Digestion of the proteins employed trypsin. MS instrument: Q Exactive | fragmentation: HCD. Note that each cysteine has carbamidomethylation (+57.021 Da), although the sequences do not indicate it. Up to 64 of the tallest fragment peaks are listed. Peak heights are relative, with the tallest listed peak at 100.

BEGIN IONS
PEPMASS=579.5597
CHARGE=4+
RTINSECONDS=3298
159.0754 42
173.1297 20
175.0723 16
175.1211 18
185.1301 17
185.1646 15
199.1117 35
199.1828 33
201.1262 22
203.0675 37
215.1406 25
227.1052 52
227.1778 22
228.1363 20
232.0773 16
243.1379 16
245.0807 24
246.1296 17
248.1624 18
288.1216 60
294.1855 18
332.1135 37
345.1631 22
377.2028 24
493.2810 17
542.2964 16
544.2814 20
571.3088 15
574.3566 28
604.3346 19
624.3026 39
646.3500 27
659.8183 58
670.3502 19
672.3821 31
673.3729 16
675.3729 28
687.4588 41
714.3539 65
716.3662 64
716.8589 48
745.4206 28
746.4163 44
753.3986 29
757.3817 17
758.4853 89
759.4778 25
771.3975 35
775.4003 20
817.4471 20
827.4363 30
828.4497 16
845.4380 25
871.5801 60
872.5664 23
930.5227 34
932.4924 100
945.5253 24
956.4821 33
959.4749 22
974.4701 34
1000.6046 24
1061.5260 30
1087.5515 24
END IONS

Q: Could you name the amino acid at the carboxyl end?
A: The residue is lysine (K).

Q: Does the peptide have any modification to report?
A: No, there is none to report.

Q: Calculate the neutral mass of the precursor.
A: 2314.210 Da, where the mass equals 4 times (m/z − 1.00728).

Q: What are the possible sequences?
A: KIDGQQTIIACIESHQFQAK (99%)

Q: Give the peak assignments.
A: 493.2810 y(4) | 845.4380 y(7) | 974.4701 y(8) | 1087.5515 y(9) | 544.2814 y(9)^2+ | 624.3026 y(10)^2+ | 659.8183 y(11)^2+ | 716.3662 y(12)^2+ | 542.2964 b(5) | 670.3502 b(6) | 771.3975 b(7) | 201.1262 y(2)-NH3 | 827.4363 y(7)-H2O | 956.4821 y(8)-H2O | 199.1117 b(4)-NH3^2+ | 753.3986 b(7)-H2O | 377.2028 b(7)-H2O^2+ | 345.1631 int IAC